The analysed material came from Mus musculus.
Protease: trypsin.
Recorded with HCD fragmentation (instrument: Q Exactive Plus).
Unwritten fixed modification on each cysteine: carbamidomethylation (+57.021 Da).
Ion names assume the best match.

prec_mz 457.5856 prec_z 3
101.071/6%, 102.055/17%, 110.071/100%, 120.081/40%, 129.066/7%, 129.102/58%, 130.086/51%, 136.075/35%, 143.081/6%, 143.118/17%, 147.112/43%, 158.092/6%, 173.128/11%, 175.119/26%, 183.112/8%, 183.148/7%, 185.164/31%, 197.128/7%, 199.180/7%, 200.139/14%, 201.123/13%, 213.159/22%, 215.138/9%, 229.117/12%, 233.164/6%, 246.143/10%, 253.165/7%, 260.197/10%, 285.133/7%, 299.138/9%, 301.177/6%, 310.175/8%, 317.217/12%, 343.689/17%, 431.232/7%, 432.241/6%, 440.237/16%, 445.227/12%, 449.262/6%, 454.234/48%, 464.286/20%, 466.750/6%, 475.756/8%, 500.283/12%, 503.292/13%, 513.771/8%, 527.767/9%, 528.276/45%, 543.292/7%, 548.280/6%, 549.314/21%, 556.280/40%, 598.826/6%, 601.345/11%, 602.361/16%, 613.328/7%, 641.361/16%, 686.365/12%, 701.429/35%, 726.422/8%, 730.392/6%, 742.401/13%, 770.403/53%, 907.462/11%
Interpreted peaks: [(147.112, "y1"), (260.197, "y2"), (317.217, "y3"), (464.286, "y4"), (601.345, "y5"), (301.177, "y5(2+)"), (730.392, "y6"), (528.276, "b4"), (641.361, "b5"), (770.403, "b6"), (907.462, "b7"), (454.234, "b7(2+)"), (527.767, "b8(2+)"), (556.280, "b9(2+)"), (129.102, "y1-H2O"), (130.086, "y1-NH3"), (253.165, "b2-NH3"), (445.227, "b7-H2O(2+)"), (500.283, "a4"), (285.133, "int. HF"), (102.055, "imm. E"), (110.071, "imm. H"), (120.081, "imm. F")]
Suggested sequence: IREEIEHFGIK
Probability correct: 0.99
Next best: n/a
Molecular formula: C62H99N17O18
Monoisotopic mass: 1369.7354 Da
Explained intensity: 56%
Species: Mus musculus